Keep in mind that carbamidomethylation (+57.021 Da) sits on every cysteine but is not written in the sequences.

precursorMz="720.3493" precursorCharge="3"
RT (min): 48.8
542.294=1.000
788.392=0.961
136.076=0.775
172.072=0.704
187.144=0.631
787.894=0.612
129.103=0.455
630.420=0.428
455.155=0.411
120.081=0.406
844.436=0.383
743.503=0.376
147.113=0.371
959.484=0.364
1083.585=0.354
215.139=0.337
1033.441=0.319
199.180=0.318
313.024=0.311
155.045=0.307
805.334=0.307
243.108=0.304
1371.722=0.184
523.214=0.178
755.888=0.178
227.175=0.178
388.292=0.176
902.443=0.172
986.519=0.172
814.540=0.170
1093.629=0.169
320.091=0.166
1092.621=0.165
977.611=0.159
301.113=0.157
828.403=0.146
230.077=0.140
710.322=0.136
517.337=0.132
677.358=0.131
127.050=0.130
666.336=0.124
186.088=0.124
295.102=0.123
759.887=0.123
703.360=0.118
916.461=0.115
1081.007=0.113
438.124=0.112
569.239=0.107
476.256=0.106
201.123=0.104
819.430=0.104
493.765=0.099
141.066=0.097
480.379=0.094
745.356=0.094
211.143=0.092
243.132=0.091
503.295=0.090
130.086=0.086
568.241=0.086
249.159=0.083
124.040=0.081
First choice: GNANDIGM(+15.99)DYDYALLELKK (confident, 99%)
Formula: C94H147N23O33S
Calculated mass: 2158.0252 Da
Precursor error: +0.4 ppm
Source protein: Serine protease 23 (PRSS23, O95084)
Species: Homo sapiens
Neutral mass: 2158.026 Da
Stretches of unproven order: G1-N2, N4-D5, G7-Y10, L17-K18
Matched peaks: y13++ iso1 (788.392), Y immonium (136.076), b2 (172.072), y13++ (787.894), y1-H2O (129.103), y5 (630.420), b5-NH3 (455.155), y14++ (844.436), y6 (743.503), y1 (147.113), b2-NH3 (155.045), b3 (243.108), y3 (388.292), y7 (814.540), y9 iso1 (1093.629), int(GM(+15.99)D) (320.091), y9 (1092.621), y8 (977.611), int(AND) (301.113), y4 (517.337), y11-NH3++ (677.358), y1-NH3 (130.086), b6-NH3 (568.241)

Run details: Biological source: Homo sapiens. The protein sample was treated with trypsin for digestion. Spectra were acquired by HCD fragmentation.